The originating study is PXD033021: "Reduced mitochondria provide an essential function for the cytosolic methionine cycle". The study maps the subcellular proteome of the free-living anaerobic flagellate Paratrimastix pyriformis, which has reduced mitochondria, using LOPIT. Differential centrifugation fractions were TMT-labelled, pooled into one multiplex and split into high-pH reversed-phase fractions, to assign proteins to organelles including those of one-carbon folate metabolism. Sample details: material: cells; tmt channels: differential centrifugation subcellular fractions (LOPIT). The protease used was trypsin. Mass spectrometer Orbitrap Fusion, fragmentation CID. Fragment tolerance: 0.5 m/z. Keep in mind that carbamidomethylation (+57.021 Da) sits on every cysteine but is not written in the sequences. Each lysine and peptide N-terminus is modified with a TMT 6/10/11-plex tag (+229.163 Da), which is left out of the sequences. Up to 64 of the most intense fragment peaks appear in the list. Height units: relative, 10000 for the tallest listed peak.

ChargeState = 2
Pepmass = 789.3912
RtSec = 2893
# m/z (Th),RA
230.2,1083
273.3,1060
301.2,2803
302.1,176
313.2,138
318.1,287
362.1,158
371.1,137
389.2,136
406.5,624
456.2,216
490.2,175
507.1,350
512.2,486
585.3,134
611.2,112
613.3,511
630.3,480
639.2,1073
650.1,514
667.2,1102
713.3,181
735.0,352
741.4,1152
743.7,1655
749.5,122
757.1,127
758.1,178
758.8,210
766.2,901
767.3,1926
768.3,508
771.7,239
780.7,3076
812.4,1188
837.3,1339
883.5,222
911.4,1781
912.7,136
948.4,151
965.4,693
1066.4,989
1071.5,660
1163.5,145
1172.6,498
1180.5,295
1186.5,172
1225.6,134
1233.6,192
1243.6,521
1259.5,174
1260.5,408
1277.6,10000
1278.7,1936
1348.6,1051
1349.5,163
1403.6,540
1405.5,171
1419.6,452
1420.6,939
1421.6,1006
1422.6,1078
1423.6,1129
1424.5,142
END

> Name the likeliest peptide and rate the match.
1) APNTQAVCTACR (99%)

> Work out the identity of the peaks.
1277.6 y11; 780.7 prec-H2O^2; 301.2 b1; 1278.7 y11+i; 911.4 b7; 837.3 y7; 812.4 b6; 741.4 b5; 667.2 y5; 639.2 y11^2; 273.3 a1; 1066.4 y9; 766.2 y6; 965.4 y8; 1071.5 b8; 1403.6 b11; 1243.6 b10; 613.3 b4; 1172.6 b9; 512.2 b3; 630.3 y11-H2O^2; 1260.5 y11-NH3; 507.1 y4; 1180.5 y10; 318.1 y2-NH3; 883.5 a7; 1259.5 y11-H2O

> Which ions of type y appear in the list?
y4, y5, y6, y7, y8, y9, y10 and y11.

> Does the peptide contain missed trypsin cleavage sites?
No site was missed.

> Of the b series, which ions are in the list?
b1, b3, b4, b5, b6, b7, b8, b9, b10 and b11.

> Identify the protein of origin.
At2g23090-like zinc-binding domain-containing protein (PAPYR_4991, A0ABQ8UNU9), residues 28 to 39.